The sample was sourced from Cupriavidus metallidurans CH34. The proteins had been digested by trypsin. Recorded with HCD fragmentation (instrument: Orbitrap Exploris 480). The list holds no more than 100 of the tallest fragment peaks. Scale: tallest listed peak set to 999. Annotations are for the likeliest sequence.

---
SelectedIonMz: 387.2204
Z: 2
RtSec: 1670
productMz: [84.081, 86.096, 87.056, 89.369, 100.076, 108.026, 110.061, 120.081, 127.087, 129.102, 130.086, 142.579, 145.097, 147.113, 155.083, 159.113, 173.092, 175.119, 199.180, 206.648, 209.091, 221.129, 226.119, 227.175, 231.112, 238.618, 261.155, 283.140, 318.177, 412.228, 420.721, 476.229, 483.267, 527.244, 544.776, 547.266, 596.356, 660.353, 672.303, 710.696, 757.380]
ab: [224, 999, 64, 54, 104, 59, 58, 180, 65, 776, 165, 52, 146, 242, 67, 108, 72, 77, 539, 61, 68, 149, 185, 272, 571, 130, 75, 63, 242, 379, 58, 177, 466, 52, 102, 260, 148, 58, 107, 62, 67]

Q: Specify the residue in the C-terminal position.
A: Arginine, i.e. R.

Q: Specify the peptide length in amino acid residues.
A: 7 residues.

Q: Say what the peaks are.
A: imm(L/I) (86.10), y1 (175.12), a2 (199.18), APG internal (226.12), b2 (227.18), y4²⁺ (238.62), y4-CH4SO (412.23), y4 (476.23), y5-CH4SO (483.27), y5 (547.27), y6-CH4SO (596.36), y6 (660.35)

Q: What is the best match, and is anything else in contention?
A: ILAPGM[Oxidation]R
Confidence in the match: 0.98